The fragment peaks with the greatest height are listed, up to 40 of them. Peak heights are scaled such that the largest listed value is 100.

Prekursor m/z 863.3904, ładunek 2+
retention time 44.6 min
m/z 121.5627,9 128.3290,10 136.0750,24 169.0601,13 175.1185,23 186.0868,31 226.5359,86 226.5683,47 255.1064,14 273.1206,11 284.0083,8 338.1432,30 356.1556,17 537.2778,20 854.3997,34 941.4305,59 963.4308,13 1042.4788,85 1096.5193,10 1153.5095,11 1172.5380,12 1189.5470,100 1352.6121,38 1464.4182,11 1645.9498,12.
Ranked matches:
  ANSTYFTSTTDYAGAR (99%)
Elemental formula: C74H108N20O28
Theoretical neutral mass: 1724.7642 Da
Share of listed intensity explained: 64%
Backbone bonds with an ion: 9 of 15
Neutral mass: 1724.766 Da
Annotated peaks:
imm. Y 136.0750
b2-NH3 169.0601
y1 175.1185
b2 186.0868
b3-H2O 255.1064
b3 273.1206
b4-H2O 356.1556
y5 537.2778
y8 854.3997
y9 941.4305
y10 1042.4788
y11 1189.5470
y12 1352.6121

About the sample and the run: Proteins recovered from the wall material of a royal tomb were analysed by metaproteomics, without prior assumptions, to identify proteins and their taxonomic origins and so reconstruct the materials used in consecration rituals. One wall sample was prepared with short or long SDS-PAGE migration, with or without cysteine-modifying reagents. Experimental condition: material: tomb wall material. Protease for the digest: trypsin. Note that the data were acquired on Orbitrap Exploris 480 with HCD fragmentation.